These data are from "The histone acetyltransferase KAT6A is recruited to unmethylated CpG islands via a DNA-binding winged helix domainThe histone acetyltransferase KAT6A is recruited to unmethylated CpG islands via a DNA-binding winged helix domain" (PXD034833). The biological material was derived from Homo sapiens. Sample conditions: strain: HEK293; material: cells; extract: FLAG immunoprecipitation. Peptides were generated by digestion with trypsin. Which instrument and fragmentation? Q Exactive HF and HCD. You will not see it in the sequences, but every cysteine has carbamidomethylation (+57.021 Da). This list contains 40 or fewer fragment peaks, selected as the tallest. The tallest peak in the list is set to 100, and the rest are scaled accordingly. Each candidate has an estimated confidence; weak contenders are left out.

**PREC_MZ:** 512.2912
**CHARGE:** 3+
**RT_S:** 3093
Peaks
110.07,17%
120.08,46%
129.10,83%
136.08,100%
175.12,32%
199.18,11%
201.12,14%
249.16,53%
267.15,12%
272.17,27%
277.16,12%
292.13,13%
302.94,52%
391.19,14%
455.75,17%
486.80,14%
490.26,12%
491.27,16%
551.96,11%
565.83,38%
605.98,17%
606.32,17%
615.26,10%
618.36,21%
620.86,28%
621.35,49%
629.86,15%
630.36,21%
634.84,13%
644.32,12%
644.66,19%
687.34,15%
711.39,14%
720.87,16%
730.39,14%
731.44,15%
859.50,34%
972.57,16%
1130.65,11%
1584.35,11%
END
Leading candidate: IYQGTLGAIKVTDR
Confidence: firm, 99%
Other candidates: nothing close
Backbone bonds with an ion: 10 of 13; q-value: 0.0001; Protein match: Bromodomain adjacent to zinc finger domain protein 1A (BAZ1A, Q9NRL2); Protein positions: 990-1003; Species: Homo sapiens; Precursor neutral mass: 1533.852 Da; Order not shown by the fragments: G4-T5, G7-A8, T12-D13
Assigned peaks:
136.08  imm Y
175.12  y1
201.12  VT internal
249.16  a2
277.16  b2
292.13  YQ internal
391.19  y3
486.80  y9^2+
490.26  y4
565.83  y11^2+
618.36  y5
620.86  y12-H2O^2+
621.35  y12-NH3^2+
629.86  y12^2+
630.36  y12^2+ isotope
711.39  y13^2+
731.44  y6
859.50  y8
972.57  y9
1130.65  y11